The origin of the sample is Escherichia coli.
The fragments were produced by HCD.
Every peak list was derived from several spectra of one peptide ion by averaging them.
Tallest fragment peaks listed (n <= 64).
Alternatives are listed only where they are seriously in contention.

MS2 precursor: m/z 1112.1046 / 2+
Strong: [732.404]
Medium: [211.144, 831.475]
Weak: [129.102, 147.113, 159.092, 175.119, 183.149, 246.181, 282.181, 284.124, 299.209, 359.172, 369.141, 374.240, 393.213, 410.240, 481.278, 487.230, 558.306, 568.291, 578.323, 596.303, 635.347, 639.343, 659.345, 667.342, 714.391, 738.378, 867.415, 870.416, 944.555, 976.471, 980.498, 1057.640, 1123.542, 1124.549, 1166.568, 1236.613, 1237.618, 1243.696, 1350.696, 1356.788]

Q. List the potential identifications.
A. PLAQADAAELDALIVPGGFGAVK - almost certain

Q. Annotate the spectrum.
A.
147.113: y1 +K
246.181: y2 +V
374.240: y4 +GA
635.347: y7 +GGF
732.404: y8 +P
831.475: y9 +V
944.555: y10 +I
1057.640: y11 +L
1243.696: y13 +DA
1356.788: y14 +L
211.144: b2 +PL
282.181: b3 +A
410.240: b4 +Q
481.278: b5 +A
596.303: b6 +D
667.342: b7 +A
738.378: b8 +A
867.415: b9 +E
980.498: b10 +L
1166.568: b12 +DA
129.102: y1-H2O
299.209: y3-H2O
393.213: b4-NH3
183.149: a2
639.343: a7
359.172: internal PGGF
487.230: internal PGGFGA

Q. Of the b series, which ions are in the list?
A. b2, b3, b4, b5, b6, b7, b8, b9, b10 and b12.

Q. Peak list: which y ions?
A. y1, y2, y4, y7, y8, y9, y10, y11, y13 and y14.